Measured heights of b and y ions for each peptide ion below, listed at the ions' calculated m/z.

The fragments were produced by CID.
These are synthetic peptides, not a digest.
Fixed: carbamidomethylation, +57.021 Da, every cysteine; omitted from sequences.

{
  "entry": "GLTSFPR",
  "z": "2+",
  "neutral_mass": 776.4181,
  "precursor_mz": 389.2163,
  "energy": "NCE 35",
  "peakList": [[171.113, 29, "b2"], [175.119, 2, "y1"], [272.160, 33, "b3"], [272.172, 33, "y2"], [304.164, 43, "y5++"], [359.193, 16, "b4"], [360.706, 100, "y6++"], [419.240, 26, "y3"], [506.261, 42, "b5"], [506.272, 42, "y4"], [603.314, 1, "b6"], [607.320, 96, "y5"], [720.404, 1, "y6"]]
}

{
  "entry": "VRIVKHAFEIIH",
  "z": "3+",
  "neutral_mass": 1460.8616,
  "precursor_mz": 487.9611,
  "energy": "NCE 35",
  "peakList": [[156.077, 27, "y1"], [185.134, 2, "b3++"], [256.147, 7, "y4++"], [256.177, 7, "b2"], [269.161, 7, "y2"], [329.682, 1, "y5++"], [365.200, 1, "y6++"], [367.245, 7, "b6++"], [369.261, 4, "b3"], [402.764, 40, "b7++"], [433.730, 86, "y7++"], [468.329, 15, "b4"], [476.298, 10, "b8++"], [497.777, 1, "y8++"], [511.287, 7, "y4"], [540.819, 8, "b9++"], [547.311, 1, "y9++"], [596.424, 66, "b5"], [597.361, 100, "b10++"], [603.853, 5, "y10++"], [653.903, 75, "b11++"], [658.356, 30, "y5"], [729.393, 30, "y6"], [733.483, 6, "b6"], [804.520, 1, "b7"], [866.452, 5, "y7"], [951.589, 1, "b8"], [994.547, 1, "y8"], [1080.631, 1, "b9"], [1093.615, 1, "y9"], [1193.715, 1, "b10"], [1206.699, 1, "y10"]]
}

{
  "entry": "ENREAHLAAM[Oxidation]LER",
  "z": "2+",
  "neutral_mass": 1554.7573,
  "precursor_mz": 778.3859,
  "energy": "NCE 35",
  "peakList": [[244.093, 1, "b2"], [304.162, 1, "y2"], [353.681, 1, "y6++"], [369.170, 1, "b6++"], [400.194, 4, "b3"], [410.223, 1, "y7++"], [417.246, 4, "y3"], [425.712, 1, "b7++"], [461.230, 2, "b8++"], [496.749, 2, "b9++"], [514.271, 1, "y9++"], [529.237, 5, "b4"], [564.281, 2, "y4"], [570.267, 2, "b10++"], [578.793, 1, "y10++"], [600.274, 2, "b5"], [626.809, 2, "b11++"], [635.318, 2, "y5"], [656.843, 2, "y11++"], [691.330, 2, "b12++"], [706.355, 4, "y6"], [713.865, 100, "y12++"], [737.333, 84, "b6"], [819.439, 2, "y7"], [850.417, 5, "b7"], [921.454, 3, "b8"], [956.498, 2, "y8"], [992.491, 3, "b9"], [1027.535, 5, "y9"], [1139.526, 2, "b10"], [1156.578, 4, "y10"], [1252.610, 3, "b11"], [1312.679, 1, "y11"], [1381.653, 10, "b12"], [1426.722, 1, "y12"]]
}

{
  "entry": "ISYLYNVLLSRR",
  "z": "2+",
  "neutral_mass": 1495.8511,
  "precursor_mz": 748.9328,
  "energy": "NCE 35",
  "peakList": [[331.220, 2, "y2"], [364.187, 40, "b3"], [372.248, 5, "y6++"], [418.252, 12, "y3"], [429.269, 6, "y7++"], [477.271, 14, "b4"], [510.801, 16, "y8++"], [531.336, 15, "y4"], [567.343, 26, "y9++"], [640.334, 11, "b5"], [644.420, 25, "y5"], [648.875, 62, "y10++"], [692.391, 55, "y11++"], [743.489, 3, "y6"], [754.377, 1, "b6"], [853.445, 16, "b7"], [857.532, 16, "y7"], [966.529, 10, "b8"], [1020.595, 25, "y8"], [1079.614, 4, "b9"], [1133.679, 7, "y9"], [1166.646, 5, "b10"], [1296.742, 3, "y10"], [1322.747, 100, "b11"], [1383.774, 1, "y11"]]
}

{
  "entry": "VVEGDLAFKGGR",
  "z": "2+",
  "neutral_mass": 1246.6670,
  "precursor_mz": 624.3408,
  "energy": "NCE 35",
  "peakList": [[175.119, 1, "y1"], [199.144, 9, "b2"], [232.140, 1, "y2"], [289.162, 19, "y3"], [318.185, 1, "y6++"], [328.187, 4, "b3"], [374.727, 6, "y7++"], [385.208, 1, "b4"], [417.257, 19, "y4"], [432.240, 2, "y8++"], [460.751, 35, "y9++"], [480.263, 1, "b9++"], [500.235, 10, "b5"], [525.272, 100, "y10++"], [537.285, 1, "b11++"], [564.325, 37, "y5"], [574.807, 38, "y11++"], [613.319, 6, "b6"], [635.362, 36, "y6"], [684.356, 8, "b7"], [748.446, 36, "y7"], [831.425, 6, "b8"], [863.473, 10, "y8"], [920.495, 35, "y9"], [959.520, 2, "b9"], [1016.541, 2, "b10"], [1049.537, 60, "y10"], [1073.563, 2, "b11"], [1148.606, 1, "y11"]]
}

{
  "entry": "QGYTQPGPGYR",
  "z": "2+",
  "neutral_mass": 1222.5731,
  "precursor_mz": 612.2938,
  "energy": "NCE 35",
  "peakList": [[175.119, 1, "y1"], [186.087, 1, "b2"], [275.143, 1, "y5++"], [323.669, 1, "y6++"], [338.182, 1, "y2"], [349.151, 5, "b3"], [387.698, 2, "y7++"], [395.204, 1, "y3"], [438.222, 1, "y8++"], [450.198, 5, "b4"], [492.257, 5, "y4"], [548.265, 1, "y10++"], [549.278, 4, "y5"], [578.257, 12, "b5"], [646.331, 100, "y6"], [675.310, 1, "b6"], [732.331, 1, "b7"], [774.389, 7, "y7"], [829.384, 1, "b8"], [875.437, 9, "y8"], [886.405, 1, "b9"], [1038.500, 2, "y9"], [1049.469, 2, "b10"], [1095.522, 1, "y10"]]
}

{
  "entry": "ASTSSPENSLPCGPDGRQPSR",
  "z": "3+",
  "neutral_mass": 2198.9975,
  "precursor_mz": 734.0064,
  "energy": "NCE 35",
  "peakList": [[244.135, 1, "y4++"], [260.124, 1, "b3"], [262.151, 1, "y2"], [322.185, 1, "y5++"], [347.156, 1, "b4"], [350.696, 4, "y6++"], [359.204, 1, "y3"], [408.210, 1, "y7++"], [434.188, 4, "b5"], [456.736, 2, "y8++"], [485.247, 2, "y9++"], [487.262, 1, "y4"], [531.241, 1, "b6"], [565.262, 1, "y10++"], [613.788, 27, "y11++"], [643.363, 1, "y5"], [660.284, 3, "b7"], [700.385, 2, "y6"], [713.846, 9, "y13++"], [770.868, 5, "y14++"], [774.326, 1, "b8"], [815.412, 1, "y7"], [835.389, 3, "y15++"], [861.358, 1, "b9"], [883.916, 100, "y16++"], [912.465, 1, "y8"], [921.408, 2, "b18++"], [927.432, 23, "y17++"], [969.934, 3, "b19++"], [970.948, 14, "y18++"], [974.443, 2, "b10"], [1013.450, 2, "b20++"], [1021.471, 10, "y19++"], [1071.495, 1, "b11"], [1129.517, 1, "y10"], [1231.526, 1, "b12"], [1288.547, 1, "b13"], [1339.654, 1, "y12"], [1500.627, 1, "b15"], [1669.771, 1, "y15"]]
}

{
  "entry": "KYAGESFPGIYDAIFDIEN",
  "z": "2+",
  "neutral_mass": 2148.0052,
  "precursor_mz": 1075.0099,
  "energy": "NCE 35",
  "peakList": [[363.203, 2, "b3"], [375.187, 3, "y3"], [420.224, 2, "b4"], [469.224, 4, "b9++"], [490.214, 4, "y4"], [549.267, 5, "b5"], [607.298, 2, "b11++"], [636.299, 6, "b6"], [637.283, 14, "y5"], [700.330, 4, "b13++"], [750.367, 7, "y6"], [783.367, 40, "b7"], [821.404, 11, "y7"], [830.406, 15, "b15++"], [880.420, 10, "b8"], [887.920, 36, "b16++"], [936.431, 17, "y8"], [937.441, 11, "b9"], [944.462, 32, "b17++"], [1008.983, 100, "b18++"], [1050.526, 33, "b10"], [1099.494, 8, "y9"], [1212.578, 5, "y10"], [1213.589, 12, "b11"], [1269.600, 3, "y11"], [1328.616, 12, "b12"], [1366.652, 33, "y12"], [1399.653, 10, "b13"], [1512.737, 18, "b14"], [1513.721, 12, "y13"], [1600.753, 3, "y14"], [1659.805, 8, "b15"], [1729.796, 3, "y15"], [1774.832, 7, "b16"], [1786.817, 3, "y16"], [1857.854, 1, "y17"], [1887.916, 6, "b17"]]
}

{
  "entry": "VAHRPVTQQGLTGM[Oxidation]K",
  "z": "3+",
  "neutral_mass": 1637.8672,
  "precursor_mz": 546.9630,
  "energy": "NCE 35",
  "peakList": [[171.113, 2, "b2"], [176.088, 1, "y3++"], [281.166, 1, "b5++"], [283.154, 2, "y5++"], [294.148, 2, "y2"], [308.172, 4, "b3"], [311.665, 1, "y6++"], [330.701, 1, "b6++"], [351.170, 4, "y3"], [375.694, 2, "y7++"], [381.224, 5, "b7++"], [445.254, 15, "b8++"], [452.217, 12, "y4"], [464.273, 7, "b4"], [490.247, 100, "y9++"], [509.283, 24, "b9++"], [537.794, 64, "b10++"], [539.782, 1, "y10++"], [561.326, 1, "b5"], [565.301, 3, "y5"], [588.308, 8, "y11++"], [594.336, 4, "b11++"], [622.323, 21, "y6"], [644.860, 5, "b12++"], [660.394, 5, "b6"], [666.359, 21, "y12++"], [673.370, 2, "b13++"], [734.888, 52, "y13++"], [746.888, 5, "b14++"], [750.381, 9, "y7"], [761.442, 3, "b7"], [770.407, 10, "y14++"], [878.440, 2, "y8"], [889.500, 2, "b8"], [979.488, 1, "y9"], [1017.559, 1, "b9"], [1175.609, 1, "y11"], [1187.664, 1, "b11"]]
}